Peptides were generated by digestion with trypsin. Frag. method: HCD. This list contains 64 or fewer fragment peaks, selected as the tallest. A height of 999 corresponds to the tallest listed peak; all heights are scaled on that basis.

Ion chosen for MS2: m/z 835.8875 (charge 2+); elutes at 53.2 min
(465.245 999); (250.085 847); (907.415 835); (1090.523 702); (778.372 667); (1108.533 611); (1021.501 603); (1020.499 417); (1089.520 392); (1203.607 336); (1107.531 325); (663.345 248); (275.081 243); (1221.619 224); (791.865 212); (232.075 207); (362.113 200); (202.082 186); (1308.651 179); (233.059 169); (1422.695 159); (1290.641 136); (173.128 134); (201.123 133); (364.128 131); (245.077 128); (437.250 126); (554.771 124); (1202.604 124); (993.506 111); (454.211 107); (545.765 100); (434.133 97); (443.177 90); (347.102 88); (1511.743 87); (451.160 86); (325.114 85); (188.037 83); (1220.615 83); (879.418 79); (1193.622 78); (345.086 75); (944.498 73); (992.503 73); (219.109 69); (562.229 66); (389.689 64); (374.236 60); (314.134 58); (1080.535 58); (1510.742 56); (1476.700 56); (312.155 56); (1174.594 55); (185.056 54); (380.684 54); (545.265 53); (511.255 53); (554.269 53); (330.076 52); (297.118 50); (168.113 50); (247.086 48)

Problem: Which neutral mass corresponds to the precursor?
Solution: Neutral mass = 2 × (m/z − 1.00728) = 1669.760 Da.

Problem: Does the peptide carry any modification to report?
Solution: Yes, a TMTpro tag on the N-terminus, carbamidomethylation on C1 and carbamidomethylation on C11.

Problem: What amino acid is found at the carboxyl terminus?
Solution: Alanine [A].

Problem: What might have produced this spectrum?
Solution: [+304.2071]-C[+57.0215]PTDELSLSNC[+57.0215]A, probability 99%

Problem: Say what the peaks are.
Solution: 173.128: internal LS-CO, 201.123: internal LS, 202.082: internal SN, 232.075: y2-H2O, 245.077: internal DE, 247.086: internal NC[+57.0215]-CO, 250.085: y2, 275.081: internal NC[+57.0215], 314.134: internal PTD, 347.102: y3-NH3, 362.113: internal SNC[+57.0215], 364.128: y3, 434.133: y4-NH3, 437.250: a1, 443.177: internal PTDE, 451.160: y4, 465.245: b1, 663.345: b3, 778.372: b4, 879.418: a5, 907.415: b5, 992.503: a6, 1020.499: b6, 1089.520: b7-H2O, 1107.531: b7, 1202.604: b8-H2O, 1220.615: b8